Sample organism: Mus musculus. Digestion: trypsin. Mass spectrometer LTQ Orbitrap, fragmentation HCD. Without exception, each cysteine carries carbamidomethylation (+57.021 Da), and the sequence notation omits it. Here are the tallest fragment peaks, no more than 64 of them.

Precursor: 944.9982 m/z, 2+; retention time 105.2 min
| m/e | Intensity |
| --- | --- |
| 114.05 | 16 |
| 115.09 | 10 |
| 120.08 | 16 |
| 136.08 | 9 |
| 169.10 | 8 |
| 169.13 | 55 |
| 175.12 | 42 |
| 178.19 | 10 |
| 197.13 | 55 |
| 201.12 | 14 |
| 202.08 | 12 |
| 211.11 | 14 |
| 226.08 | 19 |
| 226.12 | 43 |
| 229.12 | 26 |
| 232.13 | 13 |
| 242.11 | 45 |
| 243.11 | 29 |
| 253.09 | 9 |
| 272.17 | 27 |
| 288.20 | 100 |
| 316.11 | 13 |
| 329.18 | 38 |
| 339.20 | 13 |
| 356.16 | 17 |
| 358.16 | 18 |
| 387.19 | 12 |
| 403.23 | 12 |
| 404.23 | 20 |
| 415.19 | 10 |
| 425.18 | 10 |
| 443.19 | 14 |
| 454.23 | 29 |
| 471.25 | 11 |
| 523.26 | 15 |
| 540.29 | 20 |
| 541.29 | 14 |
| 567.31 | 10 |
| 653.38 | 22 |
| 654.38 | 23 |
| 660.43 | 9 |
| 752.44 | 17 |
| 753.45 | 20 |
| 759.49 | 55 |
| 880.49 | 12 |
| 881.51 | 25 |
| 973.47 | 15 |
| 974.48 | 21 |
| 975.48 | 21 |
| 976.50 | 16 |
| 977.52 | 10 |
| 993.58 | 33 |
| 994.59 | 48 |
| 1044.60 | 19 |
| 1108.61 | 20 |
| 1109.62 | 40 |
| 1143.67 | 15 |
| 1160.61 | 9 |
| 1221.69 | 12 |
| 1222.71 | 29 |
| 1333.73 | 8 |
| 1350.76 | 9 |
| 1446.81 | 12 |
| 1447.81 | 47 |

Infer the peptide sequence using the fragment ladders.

Precursor m/z 944.9982 at 2+ works out to 1887.982 Da neutral mass.

y ions: C-terminus first, starting mass water plus a proton (19.018):
y1 175.12: +156.10 = R
y2 288.20: +113.08 = L/I
y3 403.23: +115.03 = D
y4 540.29: +137.06 = H
y5 653.38: +113.09 = L/I
y6 752.44: +99.06 = V
y7 880.49: +128.05 = Q
y8 993.58: +113.09 = L/I
y9 1108.61: +115.03 = D
y10 1221.69: +113.08 = L/I
y12 1446.81: +225.12 = a gap consistent with P + Q
Intact peptide (MH+) less the final y ion: 442.18 = residues left unassigned

For the b series, read from the N-terminus and start from a proton (1.007):
b1 114.05: +113.04 = A with the terminal +42.01
b2 242.11: +128.06 = Q
b3 356.16: +114.05 = N
b4 443.19: +87.03 = S

Partial sequence: [+42.0106]-AQNS<gap 225.12>LDLQVLHDLR. I and L are not distinguished.

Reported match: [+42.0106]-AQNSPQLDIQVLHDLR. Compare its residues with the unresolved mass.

PQ weighs 225.111, for the gap of 225.12.
Its calculated mass is 1887.980 Da, and the precursor gives 1887.982.

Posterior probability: 99%
Peaks accounted for: 114.05 b1, 175.12 y1, 242.11 b2, 288.20 y2, 339.20 int(PQL), 356.16 b3, 403.23 y3, 415.19 a4, 425.18 b4-H2O, 443.19 b4, 454.23 int(PQLD), 523.26 y4-NH3, 540.29 y4, 653.38 y5, 752.44 y6, 880.49 y7, 993.58 y8, 1108.61 y9, 1221.69 y10, 1446.81 y12